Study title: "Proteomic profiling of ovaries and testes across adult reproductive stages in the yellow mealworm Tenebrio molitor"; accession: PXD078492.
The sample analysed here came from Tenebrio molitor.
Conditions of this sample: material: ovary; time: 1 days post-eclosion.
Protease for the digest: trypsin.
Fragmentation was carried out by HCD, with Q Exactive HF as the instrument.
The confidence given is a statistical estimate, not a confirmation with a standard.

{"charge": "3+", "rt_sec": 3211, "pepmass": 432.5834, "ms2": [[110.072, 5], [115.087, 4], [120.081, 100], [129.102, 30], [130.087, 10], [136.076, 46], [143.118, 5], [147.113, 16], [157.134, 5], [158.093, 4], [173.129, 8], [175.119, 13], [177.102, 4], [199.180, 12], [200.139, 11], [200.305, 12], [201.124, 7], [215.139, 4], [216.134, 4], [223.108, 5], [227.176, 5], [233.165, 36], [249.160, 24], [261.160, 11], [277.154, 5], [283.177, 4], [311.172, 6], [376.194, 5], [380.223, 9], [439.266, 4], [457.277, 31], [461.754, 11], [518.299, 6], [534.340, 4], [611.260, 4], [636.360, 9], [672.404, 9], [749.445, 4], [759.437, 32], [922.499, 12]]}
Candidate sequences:
#1 FLLYSSKPGGVK, 99%
PTMs: none
Theoretical neutral mass: 1294.7285 Da
Precursor mass error: -0.1 ppm
Intensity explained: 78%
Organism: Tenebrio molitor
Order not fixed by the main ion series: F1-L2, S6-K7, P8-V11
Fragment matches: imm F (120.08) | y1-H2O (129.10) | y1-NH3 (130.09) | imm Y (136.08) | y1 (147.11) | internal-LL-CO (199.18) | internal-SK (216.13) | internal-LL (227.18) | a2 (233.17) | internal-LY-CO (249.16) | b2 (261.16) | internal-LY (277.15) | internal-KPG (283.18) | internal-PGGV (311.17) | y8 2+ (380.22) | y5 (457.28) | y9 2+ (461.75) | y10 2+ (518.30) | y7 (672.40) | y8 (759.44) | y9 (922.50)